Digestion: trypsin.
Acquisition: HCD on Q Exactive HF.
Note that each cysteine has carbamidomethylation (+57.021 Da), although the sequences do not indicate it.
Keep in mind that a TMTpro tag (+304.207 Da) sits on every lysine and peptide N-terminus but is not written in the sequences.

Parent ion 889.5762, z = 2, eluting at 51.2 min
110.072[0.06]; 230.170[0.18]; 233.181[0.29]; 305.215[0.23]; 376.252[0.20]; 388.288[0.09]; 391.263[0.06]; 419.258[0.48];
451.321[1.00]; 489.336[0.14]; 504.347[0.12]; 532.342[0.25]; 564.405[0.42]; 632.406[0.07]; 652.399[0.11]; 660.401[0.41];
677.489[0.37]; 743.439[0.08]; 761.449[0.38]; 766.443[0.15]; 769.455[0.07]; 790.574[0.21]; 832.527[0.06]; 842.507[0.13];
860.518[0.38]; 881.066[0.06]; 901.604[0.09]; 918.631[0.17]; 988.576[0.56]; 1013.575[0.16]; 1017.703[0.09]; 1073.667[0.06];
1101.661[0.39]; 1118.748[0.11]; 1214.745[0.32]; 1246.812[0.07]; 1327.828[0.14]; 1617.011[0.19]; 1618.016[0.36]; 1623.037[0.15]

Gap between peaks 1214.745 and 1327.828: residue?
With a residue mass of 113.084, leucine or isoleucine (L/I) matches the gap of 113.083.

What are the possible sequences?
NLQTVQLLIK - confident

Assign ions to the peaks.
451.321 [y1] | 564.405 [y2] | 677.489 [y3] | 790.574 [y4] | 918.631 [y5] | 1017.703 [y6] | 1118.748 [y7] | 1246.812 [y8] | 419.258 [b1] | 532.342 [b2] | 660.401 [b3] | 761.449 [b4] | 860.518 [b5] | 988.576 [b6] | 1101.661 [b7] | 1214.745 [b8] | 1327.828 [b9] | 901.604 [y5-NH3] | 743.439 [b4-H2O] | 842.507 [b5-H2O] | 391.263 [a1] | 504.347 [a2] | 632.406 [a3] | 832.527 [a5] | 1073.667 [a7] | 881.066 [parent-NH3^2] | 305.215 [whole tag]